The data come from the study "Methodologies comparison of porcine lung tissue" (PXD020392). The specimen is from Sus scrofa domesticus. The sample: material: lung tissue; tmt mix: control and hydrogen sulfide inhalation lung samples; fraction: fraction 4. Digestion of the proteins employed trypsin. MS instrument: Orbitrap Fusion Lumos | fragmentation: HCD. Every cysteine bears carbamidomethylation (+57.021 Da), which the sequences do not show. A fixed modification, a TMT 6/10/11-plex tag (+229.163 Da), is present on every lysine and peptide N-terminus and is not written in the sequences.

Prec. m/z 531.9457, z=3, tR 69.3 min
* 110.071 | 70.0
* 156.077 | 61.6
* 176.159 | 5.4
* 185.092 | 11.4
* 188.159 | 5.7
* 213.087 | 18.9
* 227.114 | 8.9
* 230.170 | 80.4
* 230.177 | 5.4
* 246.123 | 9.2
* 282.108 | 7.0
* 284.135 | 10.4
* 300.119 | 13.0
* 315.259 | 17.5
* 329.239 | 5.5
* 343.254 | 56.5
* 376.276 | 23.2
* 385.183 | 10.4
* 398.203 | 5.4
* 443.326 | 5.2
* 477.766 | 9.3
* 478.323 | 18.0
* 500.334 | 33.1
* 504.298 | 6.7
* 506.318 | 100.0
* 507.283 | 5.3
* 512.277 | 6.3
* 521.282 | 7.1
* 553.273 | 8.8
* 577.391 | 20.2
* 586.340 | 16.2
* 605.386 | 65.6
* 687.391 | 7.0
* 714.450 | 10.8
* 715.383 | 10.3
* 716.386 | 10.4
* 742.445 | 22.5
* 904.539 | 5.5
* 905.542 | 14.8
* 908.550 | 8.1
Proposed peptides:
1. LYVHPDSPATGAH (confidence 99%)
Chemical formula: C69[13C]4H109N18[15N]O21 | Theoretical neutral mass: 1592.8150 Da | Precursor error: +0.2 ppm | Share of listed intensity explained: 78% | Backbone bonds with an ion: 10 of 12 | Precursor neutral mass: 1592.815 Da | Cleavage: one end was not made by the enzyme | Order not fixed by the main ion series: P5-D6, P8-A9
Annotated peaks: imm H = 110.07, y1 = 156.08, internal-SP = 185.09, internal-PD = 213.09, y2 = 227.11, whole tag = 230.17, internal-PDS-H2O = 282.11, y3 = 284.14, internal-PDS = 300.12, a1 = 315.26, b1 = 343.25, y4 = 385.18, internal-PATGA = 398.20, b6^2 = 477.77, a2 = 478.32, b2 = 506.32, b7-H2O^2 = 512.28, b7^2 = 521.28, y6 = 553.27, a3 = 577.39, b3 = 605.39, a4 = 714.45, b4 = 742.45